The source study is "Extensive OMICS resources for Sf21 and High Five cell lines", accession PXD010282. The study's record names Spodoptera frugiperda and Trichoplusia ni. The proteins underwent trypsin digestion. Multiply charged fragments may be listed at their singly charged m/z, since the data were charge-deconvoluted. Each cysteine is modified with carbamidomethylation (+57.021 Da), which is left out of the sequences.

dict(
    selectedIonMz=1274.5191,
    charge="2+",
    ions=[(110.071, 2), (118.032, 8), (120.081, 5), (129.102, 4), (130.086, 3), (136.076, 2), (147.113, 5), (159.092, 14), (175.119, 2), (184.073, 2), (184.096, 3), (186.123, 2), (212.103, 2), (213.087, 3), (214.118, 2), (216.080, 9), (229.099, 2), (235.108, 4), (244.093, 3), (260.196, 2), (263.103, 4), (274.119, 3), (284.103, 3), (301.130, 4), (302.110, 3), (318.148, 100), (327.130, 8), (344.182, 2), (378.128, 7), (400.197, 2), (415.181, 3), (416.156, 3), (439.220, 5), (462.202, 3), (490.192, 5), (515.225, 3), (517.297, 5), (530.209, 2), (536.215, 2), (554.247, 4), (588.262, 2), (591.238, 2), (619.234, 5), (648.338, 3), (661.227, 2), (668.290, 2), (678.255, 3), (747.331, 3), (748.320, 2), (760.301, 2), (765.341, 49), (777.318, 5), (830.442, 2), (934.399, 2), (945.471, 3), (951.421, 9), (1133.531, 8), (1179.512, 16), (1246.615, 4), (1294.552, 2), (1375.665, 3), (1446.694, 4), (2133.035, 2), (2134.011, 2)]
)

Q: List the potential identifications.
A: {"DFDWNVANEYDPMWPNDYEK": "confident, 99%"}

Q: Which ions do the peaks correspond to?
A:
  120.081 immonium F
  129.102 y1-H2O+
  130.086 y1-NH3+
  136.076 immonium Y
  147.113 y1+
  159.092 immonium W
  235.108 a2+
  263.103 b2+
  327.130 PND internal
  378.128 b3+
  400.197 WNV internal
  415.181 PMW internal
  416.156 DWN internal
  439.220 y3+
  490.192 PNDY internal
  515.225 DWNV internal
  530.209 DPMW internal
  554.247 y4+
  619.234 PNDYE internal
  661.227 b5-NH3+
  668.290 y5+
  678.255 b5+
  747.331 y6-H2O+
  748.320 y6-NH3+
  760.301 b6-NH3+
  765.341 y6+
  777.318 b6+
  934.399 y7-NH3+
  951.421 y7+
  1179.512 y9+
  1294.552 y10+

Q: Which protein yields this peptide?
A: Splicing factor 45 (LOC118279090, A0A9R0ERX5, Spodoptera frugiperda), residues 90 to 109; the same sequence is also encoded elsewhere (other genes: 2).

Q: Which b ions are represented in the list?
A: b2, b3, b5 and b6.

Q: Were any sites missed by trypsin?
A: No.

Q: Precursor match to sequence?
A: Theoretical m/z = 1274.5235, thus error = -3.5 ppm.